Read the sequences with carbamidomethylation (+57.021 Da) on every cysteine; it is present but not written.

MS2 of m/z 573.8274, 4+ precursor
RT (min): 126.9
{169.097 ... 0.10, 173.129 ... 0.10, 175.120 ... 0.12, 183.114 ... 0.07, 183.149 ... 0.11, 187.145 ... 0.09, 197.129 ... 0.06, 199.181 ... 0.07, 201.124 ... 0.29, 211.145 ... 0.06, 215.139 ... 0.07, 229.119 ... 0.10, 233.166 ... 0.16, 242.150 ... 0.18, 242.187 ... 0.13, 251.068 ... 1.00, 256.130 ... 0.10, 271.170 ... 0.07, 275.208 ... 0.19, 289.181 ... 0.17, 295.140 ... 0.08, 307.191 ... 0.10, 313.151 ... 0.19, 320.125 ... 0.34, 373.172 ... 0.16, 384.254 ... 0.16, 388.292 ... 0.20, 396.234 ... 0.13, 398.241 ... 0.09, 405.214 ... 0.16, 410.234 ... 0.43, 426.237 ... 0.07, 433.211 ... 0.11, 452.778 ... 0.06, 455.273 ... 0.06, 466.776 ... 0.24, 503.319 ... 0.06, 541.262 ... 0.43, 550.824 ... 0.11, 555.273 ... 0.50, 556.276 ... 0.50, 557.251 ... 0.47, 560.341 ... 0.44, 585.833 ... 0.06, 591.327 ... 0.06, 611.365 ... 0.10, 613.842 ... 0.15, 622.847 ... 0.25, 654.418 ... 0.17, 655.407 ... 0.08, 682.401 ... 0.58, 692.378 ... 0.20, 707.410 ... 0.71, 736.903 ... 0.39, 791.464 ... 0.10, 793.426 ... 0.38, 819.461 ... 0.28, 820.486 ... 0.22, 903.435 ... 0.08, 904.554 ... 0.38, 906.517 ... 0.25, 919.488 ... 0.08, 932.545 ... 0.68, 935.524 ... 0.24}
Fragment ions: 256.13 [internal PAS], 275.21 [y2], 313.15 [internal PASG], 320.13 [internal FGD], 373.17 [internal SGLD], 388.29 [y3], 410.23 [b9²⁺], 426.24 [internal PASGL], 433.21 [internal DIFG], 455.27 [b5], 466.78 [b10²⁺], 503.32 [y4], 541.26 [internal PASGLD], 550.82 [b12²⁺], 560.34 [y5], 611.37 [b7], 613.84 [b14-H2O²⁺], 622.85 [b14²⁺], 682.40 [b8], 707.41 [y6], 736.90 [b16²⁺], 791.46 [a9], 819.46 [b9], 904.55 [a10], 932.55 [b10], 935.52 [y8]
Top candidate: VRAGAVGAHLPASGLDIFGDLKK (0.99)
PTMs: none | Formula: C103H170N30O29 | Bonds covered: 14 of 22 | Measured neutral mass: 2291.280 Da | Order not shown by the fragments: V1-A5, V6-G7, P11-A12, S13-G14

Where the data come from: Biological source: Homo sapiens. Recorded for this sample: material: colon mucosa biopsy (sigmoid); clinical group: ulcerative colitis (non-inflamed tissue); method: nanoLC C18, Q Exactive Plus, positive DDA, label-free. Enzymatic digestion was performed using trypsin. Precursor fragmentation: HCD.